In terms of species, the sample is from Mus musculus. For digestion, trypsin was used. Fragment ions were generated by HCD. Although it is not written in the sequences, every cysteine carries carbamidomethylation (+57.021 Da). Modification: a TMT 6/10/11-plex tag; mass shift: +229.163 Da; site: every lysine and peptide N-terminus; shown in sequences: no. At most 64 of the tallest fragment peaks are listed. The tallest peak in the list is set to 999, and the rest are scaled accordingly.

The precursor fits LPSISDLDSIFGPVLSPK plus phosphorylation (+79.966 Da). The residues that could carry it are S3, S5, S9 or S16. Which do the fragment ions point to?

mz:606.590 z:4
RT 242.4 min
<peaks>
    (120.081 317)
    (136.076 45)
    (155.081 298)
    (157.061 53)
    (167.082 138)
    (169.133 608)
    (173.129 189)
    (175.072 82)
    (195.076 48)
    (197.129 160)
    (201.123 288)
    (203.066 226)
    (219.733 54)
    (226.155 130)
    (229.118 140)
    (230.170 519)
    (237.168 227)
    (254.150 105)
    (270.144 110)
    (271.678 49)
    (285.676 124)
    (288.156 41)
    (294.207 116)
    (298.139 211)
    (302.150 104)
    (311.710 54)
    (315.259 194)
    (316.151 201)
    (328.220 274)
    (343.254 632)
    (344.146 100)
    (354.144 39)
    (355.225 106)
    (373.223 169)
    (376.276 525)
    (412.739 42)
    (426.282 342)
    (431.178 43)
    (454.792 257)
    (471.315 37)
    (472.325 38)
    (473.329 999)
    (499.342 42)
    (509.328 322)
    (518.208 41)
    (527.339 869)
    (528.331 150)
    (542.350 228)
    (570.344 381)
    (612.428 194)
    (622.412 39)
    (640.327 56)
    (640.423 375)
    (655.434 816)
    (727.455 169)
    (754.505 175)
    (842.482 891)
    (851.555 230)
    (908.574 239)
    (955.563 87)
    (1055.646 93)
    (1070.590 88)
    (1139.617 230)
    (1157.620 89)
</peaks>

S16 carries the modification: LPSISDLDSIFGPVLS[Phospho]PK. The signal assigned to y3 at 640.327 and b9 at 1157.620 is compatible with S16 and not with S9. b5 at 727.455, b6 at 842.482 and b9 at 1157.620: consistent with S16, not with S5. When tested against b3 at 527.339, b4 at 640.423 and b6 at 842.482, the placement at S16 holds and the placement at S3 does not.

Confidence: very high
Fragment matches: 376.276 y1, 473.329 y2, 237.168 y2^2+, 640.327 y3, 343.254 b1, 527.339 b3, 640.423 b4, 727.455 b5, 842.482 b6, 955.563 b7, 1070.590 b8, 1157.620 b9, 542.350 y3-H3PO4, 271.678 y3-H3PO4^2+, 655.434 y4-H3PO4, 328.220 y4-H3PO4^2+, 754.505 y5-H3PO4, 851.555 y6-H3PO4, 426.282 y6-H3PO4^2+, 908.574 y7-H3PO4, 454.792 y7-H3PO4^2+, 1055.646 y8-H3PO4, 528.331 y8-H3PO4^2+, 509.328 b3-H2O, 622.412 b4-H2O, 1139.617 b9-H2O, 315.259 a1, 499.342 a3, 612.428 a4, 155.081 internal GP, 169.133 internal PV-CO, 173.129 internal SI-CO, 175.072 internal SD-CO, 197.129 internal PV, 201.123 internal SI, 203.066 internal SD, 229.118 internal DL, 254.150 internal GPV, 270.144 internal SIS-H2O, 288.156 internal SIS, 298.139 internal ISD-H2O, 302.150 internal FGP, 316.151 internal ISD, 344.146 internal DLD, 431.178 internal SDLD, 120.081 imm F, 230.170 intact tag